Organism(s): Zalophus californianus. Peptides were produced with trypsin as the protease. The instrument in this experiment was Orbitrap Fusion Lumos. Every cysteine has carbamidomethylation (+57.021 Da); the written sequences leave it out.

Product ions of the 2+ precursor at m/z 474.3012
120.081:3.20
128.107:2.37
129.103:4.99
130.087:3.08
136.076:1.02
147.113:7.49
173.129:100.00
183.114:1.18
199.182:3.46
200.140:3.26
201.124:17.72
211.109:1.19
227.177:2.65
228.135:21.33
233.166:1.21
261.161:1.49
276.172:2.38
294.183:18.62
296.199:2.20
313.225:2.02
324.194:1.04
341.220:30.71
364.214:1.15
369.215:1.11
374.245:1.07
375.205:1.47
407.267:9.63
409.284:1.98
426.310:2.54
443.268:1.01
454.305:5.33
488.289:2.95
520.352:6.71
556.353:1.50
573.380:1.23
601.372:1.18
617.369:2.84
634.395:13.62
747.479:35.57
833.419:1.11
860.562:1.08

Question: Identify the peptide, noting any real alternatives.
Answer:
#1 SLLNLLFK (confident)

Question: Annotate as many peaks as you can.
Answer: {"120.081": "immonium F", "129.103": "y1-H2O", "130.087": "y1-NH3", "147.113": "y1", "173.129": "a2", "183.114": "b2-H2O", "199.182": "internal LL-CO", "200.140": "internal LN-CO", "201.124": "b2", "227.177": "internal LL", "228.135": "internal LN", "233.166": "internal LF-CO", "261.161": "internal LF", "276.172": "y2-H2O", "294.183": "y2", "296.199": "b3-H2O", "341.220": "internal LLN", "374.245": "y6++", "407.267": "y3", "454.305": "internal LLNL", "488.289": "internal NLLF", "520.352": "y4", "617.369": "y5-NH3", "634.395": "y5", "747.479": "y6", "860.562": "y7"}

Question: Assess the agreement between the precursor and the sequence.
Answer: From the calculated m/z, 474.2999, an error of +2.8 ppm follows.

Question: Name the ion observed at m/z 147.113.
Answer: The ion y1 gives the peak at m/z 147.113; it corresponds to the last residue (K), charge 1+.

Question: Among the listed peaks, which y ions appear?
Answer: y1, y2, y3, y4, y5, y6 and y7.